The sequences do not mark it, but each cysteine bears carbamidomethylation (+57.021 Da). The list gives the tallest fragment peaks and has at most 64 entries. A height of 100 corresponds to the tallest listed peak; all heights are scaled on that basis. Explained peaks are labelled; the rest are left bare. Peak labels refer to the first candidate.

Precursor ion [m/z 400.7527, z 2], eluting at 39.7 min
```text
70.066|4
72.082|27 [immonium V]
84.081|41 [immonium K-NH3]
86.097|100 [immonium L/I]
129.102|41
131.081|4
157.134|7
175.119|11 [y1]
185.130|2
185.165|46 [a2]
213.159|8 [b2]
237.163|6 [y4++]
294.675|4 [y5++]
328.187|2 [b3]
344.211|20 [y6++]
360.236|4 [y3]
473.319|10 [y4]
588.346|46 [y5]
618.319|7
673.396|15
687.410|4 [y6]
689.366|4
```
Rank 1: IVDIKGR, 99%
Bond coverage: 5 of 6 | Source protein: Enolase (eno, Q88MF9) | Position in protein: 4-10 | Protein's organism: Pseudomonas putida | Order not shown by the fragments: K5-G6

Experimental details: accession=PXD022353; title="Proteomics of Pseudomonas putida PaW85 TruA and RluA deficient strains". The sample comes from Pseudomonas putida KT2440. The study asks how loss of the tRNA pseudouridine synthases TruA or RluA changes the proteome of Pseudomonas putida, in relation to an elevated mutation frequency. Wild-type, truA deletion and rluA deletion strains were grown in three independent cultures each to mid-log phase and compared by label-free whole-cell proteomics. The sample: strain: PaW85 (KT2440 isogenic); material: whole cells; genotype: wild type; medium: M9 glucose + casamino acids; time: mid-log phase. The proteins underwent trypsin digestion. MS instrument: LTQ Orbitrap XL.